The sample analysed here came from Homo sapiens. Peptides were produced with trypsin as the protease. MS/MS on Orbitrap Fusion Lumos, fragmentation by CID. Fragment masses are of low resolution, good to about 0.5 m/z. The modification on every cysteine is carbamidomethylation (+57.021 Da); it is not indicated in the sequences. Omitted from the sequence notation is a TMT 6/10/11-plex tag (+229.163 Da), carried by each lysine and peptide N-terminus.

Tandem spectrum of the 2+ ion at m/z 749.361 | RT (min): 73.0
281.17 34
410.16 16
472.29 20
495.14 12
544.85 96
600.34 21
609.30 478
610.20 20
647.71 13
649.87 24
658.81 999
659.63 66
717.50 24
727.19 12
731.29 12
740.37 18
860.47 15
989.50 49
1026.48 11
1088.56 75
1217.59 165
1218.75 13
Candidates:
1. EISEGDEVEVY [high, 90%]
Calculated monoisotopic mass: 1496.7085 Da
Share of listed intensity explained: 24%
Backbone bonds with an ion: 5 of 10
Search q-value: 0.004
Source protein: RNA-binding protein FXR1 (FXR1, P51114)
Location: 58-68
Precursor neutral mass: 1496.707 Da
Peptide ends: one end was not made by the enzyme
Order taken from the database: E1-I2, S3-D6, V10-Y11
Peak labels:
  281.17 y_2+
  410.16 y_3+
  1026.48 y_9+
  472.29 b_2+
  860.47 b_6+
  989.50 b_7+
  1088.56 b_8+
  544.85 b_8++
  1217.59 b_9+
  717.50 a_5+
  1218.75 b_9+ iso1